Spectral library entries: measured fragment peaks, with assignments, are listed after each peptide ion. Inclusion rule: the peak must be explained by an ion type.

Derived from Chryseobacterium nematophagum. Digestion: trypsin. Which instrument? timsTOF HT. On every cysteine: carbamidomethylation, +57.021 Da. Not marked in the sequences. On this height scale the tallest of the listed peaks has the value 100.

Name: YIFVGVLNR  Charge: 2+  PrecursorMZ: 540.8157
(233.17, 2) int. IF-CO
(249.16, 7) a2+
(261.16, 2) int. IF
(277.15, 2) b2+
(402.24, 5) y3+
(424.23, 4) b3+
(558.34, 40) y5+
(657.41, 26) y6+
(787.45, 2) y7-NH3+
(804.47, 100) y7+
(888.50, 21) b8-H2O+
(917.55, 4) y8+
ID confidence: 0.99

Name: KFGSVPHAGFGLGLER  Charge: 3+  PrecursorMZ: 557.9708
(457.24, 7) y4-NH3+
(474.27, 9) y4+
(519.30, 13) b5+
(528.78, 17) y10++
(568.30, 13) y11-H2O++
(598.34, 11) b6-H2O+
(616.35, 31) b6+
(644.37, 29) y6+
(690.36, 8) y14-NH3++
(753.41, 32) b7+
(772.41, 29) y15++
(791.44, 28) y7+
(848.47, 68) y8+
(919.50, 87) y9+
(1028.54, 8) b10+
(1056.56, 15) y10+
(1153.61, 100) y11+
(1396.74, 67) y14+
(1543.80, 98) y15+
(1671.90, 81) parent+
ID confidence: 0.99

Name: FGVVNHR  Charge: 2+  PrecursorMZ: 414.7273
(295.15, 3) y2-NH3+
(304.17, 2) b3+
(312.18, 5) y2+
(351.18, 1) int. VNH
(409.19, 6) y3-NH3+
(426.22, 23) y3+
(508.26, 5) y4-NH3+
(525.29, 62) y4+
(607.33, 5) y5-NH3+
(624.36, 28) y5+
(664.35, 9) y6-NH3+
(681.38, 100) y6+
ID confidence: 0.99